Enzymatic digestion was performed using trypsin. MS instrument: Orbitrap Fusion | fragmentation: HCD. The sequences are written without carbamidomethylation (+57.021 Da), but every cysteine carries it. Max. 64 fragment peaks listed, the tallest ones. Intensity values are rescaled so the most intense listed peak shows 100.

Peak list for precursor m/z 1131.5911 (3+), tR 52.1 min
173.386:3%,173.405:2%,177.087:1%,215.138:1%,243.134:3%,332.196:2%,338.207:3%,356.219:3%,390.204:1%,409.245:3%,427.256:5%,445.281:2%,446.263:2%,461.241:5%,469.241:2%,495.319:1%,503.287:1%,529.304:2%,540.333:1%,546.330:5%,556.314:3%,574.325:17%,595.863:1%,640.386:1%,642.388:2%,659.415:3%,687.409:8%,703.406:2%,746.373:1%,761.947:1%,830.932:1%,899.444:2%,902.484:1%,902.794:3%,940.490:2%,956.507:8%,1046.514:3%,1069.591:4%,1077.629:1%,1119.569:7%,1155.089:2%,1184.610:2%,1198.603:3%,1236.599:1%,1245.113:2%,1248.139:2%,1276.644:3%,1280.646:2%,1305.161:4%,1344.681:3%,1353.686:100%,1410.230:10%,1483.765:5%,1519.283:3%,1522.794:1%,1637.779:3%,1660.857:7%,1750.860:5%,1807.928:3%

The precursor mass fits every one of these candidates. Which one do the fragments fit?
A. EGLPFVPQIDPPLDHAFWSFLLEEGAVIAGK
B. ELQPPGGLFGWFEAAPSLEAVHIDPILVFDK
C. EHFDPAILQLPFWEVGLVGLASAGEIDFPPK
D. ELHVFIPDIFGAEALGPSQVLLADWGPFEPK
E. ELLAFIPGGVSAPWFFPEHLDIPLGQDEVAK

E fits best. Counting the matched b and y ions gives 0 for A, 1 for B, 1 for C, 2 for D and 23 for E.

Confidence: near certain, 99%
Interpreted peaks: y25^2 = 1353.686 | b5 = 574.325 | y26^2 = 1410.230 | b6 = 687.409 | y9 = 956.507 | y19^2 = 1119.569 | y15 = 1660.857 | a5 = 546.330 | y27^2 = 1483.765 | b4 = 427.256 | y10 = 1069.591 | y24^2 = 1305.161 | a6 = 659.415 | b4-H2O = 409.245 | y21^2 = 1198.603 | b5-H2O = 556.314 | b3 = 356.219 | y25-H2O^2 = 1344.681 | y23^2 = 1276.644 | y28^2 = 1519.283 | b3-H2O = 338.207 | b2 = 243.134 | y16 = 1807.928 | y20^2 = 1155.089 | int LAF = 332.196 | y11 = 1184.610 | y4 = 446.263 | int PGGVSA = 469.241 | y22^2 = 1248.139 | int LLAF = 445.281 | y7 = 746.373 | y15^2 = 830.932 | a2 = 215.138